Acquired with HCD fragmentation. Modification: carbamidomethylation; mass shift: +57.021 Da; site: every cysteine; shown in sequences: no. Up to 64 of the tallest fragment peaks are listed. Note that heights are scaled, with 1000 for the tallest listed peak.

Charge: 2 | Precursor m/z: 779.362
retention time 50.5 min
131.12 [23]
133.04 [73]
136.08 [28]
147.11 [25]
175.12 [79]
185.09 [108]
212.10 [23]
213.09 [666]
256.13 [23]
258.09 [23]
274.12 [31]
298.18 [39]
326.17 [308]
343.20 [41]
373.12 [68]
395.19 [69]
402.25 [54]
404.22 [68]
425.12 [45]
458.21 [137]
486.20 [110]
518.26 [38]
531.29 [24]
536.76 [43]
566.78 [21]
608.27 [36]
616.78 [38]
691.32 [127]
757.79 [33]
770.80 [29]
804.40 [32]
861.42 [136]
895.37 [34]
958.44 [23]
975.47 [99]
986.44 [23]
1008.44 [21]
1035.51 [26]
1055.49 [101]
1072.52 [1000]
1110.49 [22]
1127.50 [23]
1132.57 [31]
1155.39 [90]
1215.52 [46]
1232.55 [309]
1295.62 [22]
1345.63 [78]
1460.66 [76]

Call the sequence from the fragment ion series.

From precursor m/z 779.362 and charge 2+, the neutral mass comes to 1556.709 Da.

y fragments, read from the C-terminus, starting with one water and one proton (19.018):
y1 175.12: +156.10 = R
y3 402.25: +227.13 = maybe A + R, or L/I + N, or Q + V; order not shown
y4 531.29: +129.04 = E
y5 691.32: +160.03 = C(+57.02)
y6 804.40: +113.08 = L/I
y7 861.42: +57.02 = G
y8 975.47: +114.05 = N
y9 1072.52: +97.05 = P
y10 1232.55: +160.03 = C(+57.02)
y11 1345.63: +113.08 = L/I
y12 1460.66: +115.03 = D
Intact peptide (MH+) less the final y ion: 97.06 = P

b series read N-terminus first; origin at a proton (1.007):
b2 213.09: +212.08 = maybe D + P; order not shown
b3 326.17: +113.08 = L/I
b4 486.20: +160.03 = C(+57.02)

Combined: PDLCPNGLCE[227.13 Da]R. These steps give only the mass of each gap. Each L may be isoleucine.

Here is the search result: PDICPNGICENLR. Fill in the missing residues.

227.13 Da is NL, whose residues add up to 227.127.
Total: 1556.708 Da calculated, 1556.709 Da from the precursor.

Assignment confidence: 99%
Interpreted peaks: y1 175.12, y3 402.25, y4 531.29, y5 691.32, y6 804.40, y7 861.42, y8 975.47, y9 1072.52, y9++ 536.76, y10 1232.55, y10++ 616.78, y11 1345.63, y12 1460.66, b2 213.09, b3 326.17, b4 486.20, y8-NH3 958.44, y9-NH3 1055.49, y10-NH3 1215.52, y10-NH3++ 608.27, a2 185.09, a3 298.18, a4 458.21, PN internal 212.10, CP internal 258.09, IC internal 274.12, Imm-C(cam) 133.04